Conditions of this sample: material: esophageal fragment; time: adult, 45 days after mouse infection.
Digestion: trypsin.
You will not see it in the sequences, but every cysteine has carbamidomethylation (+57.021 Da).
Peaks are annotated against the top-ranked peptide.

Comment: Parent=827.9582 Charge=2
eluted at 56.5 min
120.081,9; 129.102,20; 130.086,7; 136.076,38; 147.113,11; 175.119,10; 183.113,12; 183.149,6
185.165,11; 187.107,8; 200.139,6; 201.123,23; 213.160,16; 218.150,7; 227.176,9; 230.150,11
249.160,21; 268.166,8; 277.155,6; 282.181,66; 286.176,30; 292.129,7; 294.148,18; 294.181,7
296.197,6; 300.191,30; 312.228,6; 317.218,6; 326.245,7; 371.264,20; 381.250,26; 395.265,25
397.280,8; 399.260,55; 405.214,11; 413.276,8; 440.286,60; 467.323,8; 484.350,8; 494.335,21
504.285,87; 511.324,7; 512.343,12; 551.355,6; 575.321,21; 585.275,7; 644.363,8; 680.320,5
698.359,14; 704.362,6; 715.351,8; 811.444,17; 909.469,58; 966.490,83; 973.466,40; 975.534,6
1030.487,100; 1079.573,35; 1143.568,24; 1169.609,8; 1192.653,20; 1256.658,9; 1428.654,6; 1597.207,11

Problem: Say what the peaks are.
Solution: y1 +K = 147.113, y2 +M[Oxidation] = 294.148, y4 +PI = 504.285, y5 +A = 575.321, y6 +E = 704.362, y9 +PGD = 973.466, y10 +G = 1030.487, y11 +L = 1143.568, y12 +I = 1256.658, b2 +IS = 201.123, b3 +V = 300.191, b4 +V = 399.260, b5 +I = 512.343, y1-H2O = 129.102, y1-NH3 = 130.086, y2-CH4SO = 230.150, y4-CH4SO = 440.286, y5-CH4SO = 511.324, y9-CH4SO = 909.469, y10-CH4SO = 966.490, y11-CH4SO = 1079.573, y12-CH4SO = 1192.653, b2-H2O = 183.113, b3-H2O = 282.181, b4-H2O = 381.250, b5-H2O = 494.335, a4 = 371.264, a5 = 484.350, internal VI-CO = 185.165, internal SV = 187.107, internal VI = 213.160, internal IL = 227.176, internal LGP = 268.166, internal SVV = 286.176, internal VVI = 312.228, internal VIL = 326.245

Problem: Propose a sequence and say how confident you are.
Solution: ISVVILGPGDEAPIM[Oxidation]K
Posterior probability: 99%
Lower-ranked matches: none in contention

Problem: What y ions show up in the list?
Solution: y1, y2, y4, y5, y6, y9, y10, y11 and y12.

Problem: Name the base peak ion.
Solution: m/z 1030.487 represents y10, namely the last 10 residues (GPGDEAPIMK), charge 1+.

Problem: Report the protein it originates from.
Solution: Fer-1-related (A0A5K4EP01), residues 323 to 338; number of other genes with the same peptide: 4.

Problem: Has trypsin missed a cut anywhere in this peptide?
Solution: None were missed.